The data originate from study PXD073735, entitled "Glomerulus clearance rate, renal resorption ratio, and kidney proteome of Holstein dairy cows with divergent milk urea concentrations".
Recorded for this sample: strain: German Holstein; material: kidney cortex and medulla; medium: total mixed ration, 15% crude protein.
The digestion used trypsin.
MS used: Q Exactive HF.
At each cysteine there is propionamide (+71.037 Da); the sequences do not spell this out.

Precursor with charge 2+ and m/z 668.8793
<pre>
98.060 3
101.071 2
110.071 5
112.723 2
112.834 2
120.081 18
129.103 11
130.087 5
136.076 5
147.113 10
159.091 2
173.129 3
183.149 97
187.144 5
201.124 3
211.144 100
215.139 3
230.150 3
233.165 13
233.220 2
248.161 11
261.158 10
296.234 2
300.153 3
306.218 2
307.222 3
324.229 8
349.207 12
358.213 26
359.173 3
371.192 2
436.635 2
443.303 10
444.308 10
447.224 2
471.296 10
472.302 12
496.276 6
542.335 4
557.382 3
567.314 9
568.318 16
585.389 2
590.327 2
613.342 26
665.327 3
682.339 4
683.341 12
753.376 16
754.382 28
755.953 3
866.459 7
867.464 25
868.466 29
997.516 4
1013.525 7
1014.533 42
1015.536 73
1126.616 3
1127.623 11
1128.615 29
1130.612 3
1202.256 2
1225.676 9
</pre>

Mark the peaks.
F immonium = 120.081; y1-H2O = 129.103; y1-NH3 = 130.087; y1 = 147.113; a2 = 183.149; b2 = 211.144; y2-H2O = 230.150; int(IF-CO) = 233.165; y2 = 248.161; int(IF) = 261.158; a3 = 296.234; int(IAD) = 300.153; b3-H2O = 306.218; b3 = 324.229; y3 = 349.207; int(PIF) = 358.213; int(IADA) = 371.192; a4 = 443.303; int(FIAD) = 447.224; b4 = 471.296; y4 = 496.276; int(PIFIA) = 542.335; y5 = 567.314; y6 = 682.339; y7 = 753.376; y8 = 866.459; y9 = 1013.525; y10 = 1126.616

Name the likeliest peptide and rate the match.
LPIFIADAFTTK (near certain, 99%)

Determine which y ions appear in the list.
y1, y2, y3, y4, y5, y6, y7, y8, y9 and y10.

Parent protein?
Phenazine biosynthesis-like domain-containing protein (PBLD, Q2HJF4), residues 3 to 14.